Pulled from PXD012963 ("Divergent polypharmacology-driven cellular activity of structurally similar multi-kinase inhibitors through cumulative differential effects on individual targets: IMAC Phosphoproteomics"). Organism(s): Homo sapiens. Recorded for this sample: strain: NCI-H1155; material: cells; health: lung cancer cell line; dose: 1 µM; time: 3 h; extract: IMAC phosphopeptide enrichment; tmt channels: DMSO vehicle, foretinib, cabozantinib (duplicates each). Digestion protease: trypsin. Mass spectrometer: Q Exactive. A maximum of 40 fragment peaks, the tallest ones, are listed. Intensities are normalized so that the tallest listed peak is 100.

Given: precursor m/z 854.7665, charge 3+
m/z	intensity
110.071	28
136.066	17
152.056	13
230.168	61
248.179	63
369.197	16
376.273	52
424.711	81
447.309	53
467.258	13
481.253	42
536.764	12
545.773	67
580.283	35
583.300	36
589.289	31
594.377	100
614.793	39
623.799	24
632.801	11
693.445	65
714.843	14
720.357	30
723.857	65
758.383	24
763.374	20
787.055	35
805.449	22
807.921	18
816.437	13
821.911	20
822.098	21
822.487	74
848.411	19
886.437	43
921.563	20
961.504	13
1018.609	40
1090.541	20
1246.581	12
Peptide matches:
1) [TMT6plex]-THDHQLESSLS[Phospho]PVEVFAK[TMT6plex] - 0.70
2) [TMT6plex]-THDHQLESS[Phospho]LSPVEVFAK[TMT6plex] - 0.15
3) [TMT6plex]-THDHQLES[Phospho]SLSPVEVFAK[TMT6plex] - 0.10
The fragments leave the site open.
Observed mass: 2561.278 Da
What each peak is for the first candidate: 376.273 = y1; 447.309 = y2; 594.377 = y3; 693.445 = y4; 822.487 = y5; 921.563 = y6; 1018.609 = y7; 583.300 = b3; 720.357 = b4; 848.411 = b5; 424.711 = b5^2+; 961.504 = b6; 481.253 = b6^2+; 1090.541 = b7; 545.773 = b7^2+; 589.289 = b8^2+; 632.801 = b9^2+; 536.764 = b7-H2O^2+; 580.283 = b8-H2O^2+; 623.799 = b9-H2O^2+; 723.857 = b11-H3PO4^2+; 821.911 = b13-H3PO4^2+; 886.437 = b14-H3PO4^2+; 110.071 = imm H; 230.168 = cleaved tag